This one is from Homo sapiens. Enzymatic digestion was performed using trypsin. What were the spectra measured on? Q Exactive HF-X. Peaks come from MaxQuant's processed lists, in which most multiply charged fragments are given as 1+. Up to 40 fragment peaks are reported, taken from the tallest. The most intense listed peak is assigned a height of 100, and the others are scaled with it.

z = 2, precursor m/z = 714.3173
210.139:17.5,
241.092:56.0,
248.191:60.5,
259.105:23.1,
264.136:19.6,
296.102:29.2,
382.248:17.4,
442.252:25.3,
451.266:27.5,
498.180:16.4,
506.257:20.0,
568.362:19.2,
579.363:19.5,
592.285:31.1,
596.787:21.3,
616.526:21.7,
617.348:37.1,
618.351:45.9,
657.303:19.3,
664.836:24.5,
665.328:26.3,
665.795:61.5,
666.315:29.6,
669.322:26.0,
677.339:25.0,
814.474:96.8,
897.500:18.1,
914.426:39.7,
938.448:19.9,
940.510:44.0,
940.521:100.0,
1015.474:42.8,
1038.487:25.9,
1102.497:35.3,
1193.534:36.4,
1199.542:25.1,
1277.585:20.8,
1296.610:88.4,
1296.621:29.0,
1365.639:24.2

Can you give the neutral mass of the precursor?
It is 1426.620 Da, since (m/z − 1.00728) × 2 gives that value.

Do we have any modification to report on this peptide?
Yes. Present: phosphorylation on S6 and a SILAC label on K13.

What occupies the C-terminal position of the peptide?
K = lysine.

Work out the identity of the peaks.
y2 +PK(+4.03) = 248.19; y5 +NQQ = 618.35; y7 +PV = 814.47; y9 +GS(+79.97) = 1038.49; y12^2 +GSM = 657.30; b3 +NGS = 259.11; y8-H3PO4^2 = 442.25; y9-H3PO4 = 940.51; b3-H2O = 241.09; parent-H3PO4^2 = 665.33

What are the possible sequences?
NGSMGS(+79.97)PVNQQPK(+4.03) - 0.99

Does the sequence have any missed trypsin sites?
None.

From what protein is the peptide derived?
Protein FAM219A (FAM219A, Q8IW50), residues 67 to 79.

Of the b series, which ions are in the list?
b3.

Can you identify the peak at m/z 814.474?
m/z 814.474, ion y7, the last 7 residues (PVNQQPK), charge 1+.